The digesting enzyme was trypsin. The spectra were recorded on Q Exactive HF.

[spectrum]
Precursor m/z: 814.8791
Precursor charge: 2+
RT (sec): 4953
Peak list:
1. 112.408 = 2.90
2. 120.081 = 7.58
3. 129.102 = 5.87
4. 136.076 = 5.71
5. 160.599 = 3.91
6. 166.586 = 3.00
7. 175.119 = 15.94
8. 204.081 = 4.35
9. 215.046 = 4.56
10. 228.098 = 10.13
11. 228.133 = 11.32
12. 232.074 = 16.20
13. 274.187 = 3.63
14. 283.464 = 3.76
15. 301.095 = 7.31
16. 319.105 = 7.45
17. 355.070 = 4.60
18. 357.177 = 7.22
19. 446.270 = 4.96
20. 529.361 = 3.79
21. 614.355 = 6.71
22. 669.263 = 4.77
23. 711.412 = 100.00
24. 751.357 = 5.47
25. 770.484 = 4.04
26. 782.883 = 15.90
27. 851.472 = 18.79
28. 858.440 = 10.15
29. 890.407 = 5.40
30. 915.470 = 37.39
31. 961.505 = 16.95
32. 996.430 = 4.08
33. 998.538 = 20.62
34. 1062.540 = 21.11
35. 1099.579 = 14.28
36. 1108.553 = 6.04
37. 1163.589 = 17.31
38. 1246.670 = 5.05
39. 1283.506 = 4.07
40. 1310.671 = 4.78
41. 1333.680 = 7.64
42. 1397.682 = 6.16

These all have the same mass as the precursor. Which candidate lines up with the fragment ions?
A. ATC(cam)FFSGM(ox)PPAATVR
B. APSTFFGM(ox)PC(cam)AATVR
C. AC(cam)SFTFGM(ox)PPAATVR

C (AC(cam)SFTFGM(ox)PPAATVR).

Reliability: 99%
Identified fragments: 175.119 (y1), 274.187 (y2), 446.270 (y4), 614.355 (y6), 711.412 (y7), 858.440 (y8), 915.470 (y9), 1062.540 (y10), 1163.589 (y11), 1310.671 (y12), 1397.682 (y13), 232.074 (b2), 319.105 (b3), 851.472 (y9-64), 998.538 (y10-64), 1099.579 (y11-64), 1333.680 (y13-64), 301.095 (b3-18), 204.081 (a2), 782.883 (prec-64(2+)), 120.081 (F immonium)